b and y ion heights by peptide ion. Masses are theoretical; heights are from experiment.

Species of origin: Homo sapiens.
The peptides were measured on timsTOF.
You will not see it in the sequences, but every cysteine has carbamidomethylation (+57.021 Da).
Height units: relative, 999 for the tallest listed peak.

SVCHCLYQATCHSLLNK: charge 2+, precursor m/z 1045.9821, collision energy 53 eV
261.156/552 [y2]
484.197/650 [b4]
574.356/999 [y5]
711.415/463 [y6]
757.312/357 [b6]
920.375/203 [b7]
1043.530/853 [y9]

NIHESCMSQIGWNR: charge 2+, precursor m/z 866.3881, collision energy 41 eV
365.193/360 [b3]
494.236/433 [b4]
532.263/505 [y4]
581.268/433 [b5]
645.347/556 [y5]
741.298/433 [b6]
860.437/587 [y7]
991.478/340 [y8]
1151.508/711 [y9]
1200.514/402 [b10]
1238.541/598 [y10]
1367.583/999 [y11]

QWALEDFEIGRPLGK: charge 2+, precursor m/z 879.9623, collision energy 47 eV
315.145/493 [b2]
317.218/425 [y3]
386.182/250 [b3]
414.271/999 [y4]
499.266/537 [b4]
627.394/537 [y6]
628.309/425 [b5]
740.478/387 [y7]
869.520/418 [y8]
1016.589/256 [y9]
1131.616/319 [y10]
1260.658/306 [y11]
1345.654/256 [b11]
1373.742/275 [y12]

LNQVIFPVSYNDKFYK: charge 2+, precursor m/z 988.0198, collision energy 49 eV
228.134/280 [b2]
356.193/999 [b3]
455.261/201 [b4]
457.245/333 [y3]
568.345/440 [b5]
700.366/173 [y5]
715.414/374 [b6]
812.466/374 [b7]
1064.505/329 [y8]
1260.626/82 [y10]
1520.778/37 [y12]

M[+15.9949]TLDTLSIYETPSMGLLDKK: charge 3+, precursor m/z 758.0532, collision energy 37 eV
275.208/309 [y2]
362.174/161 [b3]
494.778/321 [y9^2]
545.302/535 [y10^2]
578.249/511 [b5]
616.403/333 [y5]
691.331/351 [b6]
778.365/999 [b7]
804.465/333 [y7]
891.449/434 [b8]
891.497/416 [y8]
955.993/494 [y17^2]
988.550/339 [y9]
1012.535/315 [y18^2]
1054.513/303 [b9]
1063.058/155 [y19^2]
1063.523/59 [b19^2]
1089.597/77 [y10]
1183.555/351 [b10]
1218.640/452 [y11]
1381.703/202 [y12]

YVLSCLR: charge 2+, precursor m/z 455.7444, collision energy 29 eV
263.139/350 [b2]
448.234/422 [y3]
535.266/175 [y4]
648.350/999 [y5]
747.418/101 [y6]

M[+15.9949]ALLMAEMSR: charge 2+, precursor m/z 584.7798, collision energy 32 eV
219.080/361 [b2]
332.164/721 [b3]
393.191/194 [y3]
445.248/870 [b4]
522.234/999 [y4]
593.271/453 [y5]
724.312/860 [y6]
837.396/759 [y7]
950.480/906 [y8]
1021.517/92 [y9]

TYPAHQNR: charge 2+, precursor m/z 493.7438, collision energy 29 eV
289.162/659 [y2]
417.220/307 [y3]
554.279/295 [y4]
625.316/508 [y5]
722.369/999 [y6]